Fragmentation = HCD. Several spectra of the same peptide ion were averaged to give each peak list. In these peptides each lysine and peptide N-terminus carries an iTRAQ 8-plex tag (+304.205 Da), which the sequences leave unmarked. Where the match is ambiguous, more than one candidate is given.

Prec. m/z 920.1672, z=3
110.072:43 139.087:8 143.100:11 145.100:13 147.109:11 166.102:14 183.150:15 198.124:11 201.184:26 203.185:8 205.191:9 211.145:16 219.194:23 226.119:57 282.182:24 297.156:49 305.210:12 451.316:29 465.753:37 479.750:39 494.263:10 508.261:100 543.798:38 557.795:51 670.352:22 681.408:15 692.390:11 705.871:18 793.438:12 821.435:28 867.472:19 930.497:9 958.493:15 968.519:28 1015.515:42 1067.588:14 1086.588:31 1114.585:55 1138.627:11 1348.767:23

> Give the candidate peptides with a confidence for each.
Q[-17.0265]IYEHGVPQAPLAVTGETEK
Estimated confidence: 99%

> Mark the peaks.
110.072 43 imm. H
139.087 8 unknown
143.100 11 unknown
145.100 13 unknown
147.109 11 unknown
166.102 14 unknown
183.150 15 internal-PL-CO
198.124 11 internal-PQ-CO
201.184 26 unknown
203.185 8 unknown
205.191 9 unknown
211.145 16 internal-PL
219.194 23 unknown
226.119 57 internal-PQ
282.182 24 internal-APL
297.156 49 internal-PQA
305.210 12 intact tag
451.316 29 y1
465.753 37 unknown
479.750 39 b5(2+)
494.263 10 unknown
508.261 100 b6(2+)
543.798 38 unknown
557.795 51 b7(2+)
670.352 22 b9(2+)
681.408 15 y3
692.390 11 b3
705.871 18 b10(2+)
793.438 12 a4
821.435 28 b4
867.472 19 y5
930.497 9 a5
958.493 15 b5
968.519 28 y6
1015.515 42 b6
1067.588 14 y7
1086.588 31 a7
1114.585 55 b7
1138.627 11 y8
1348.767 23 y10

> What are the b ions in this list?
b3, b4, b5, b6, b7, b9 and b10.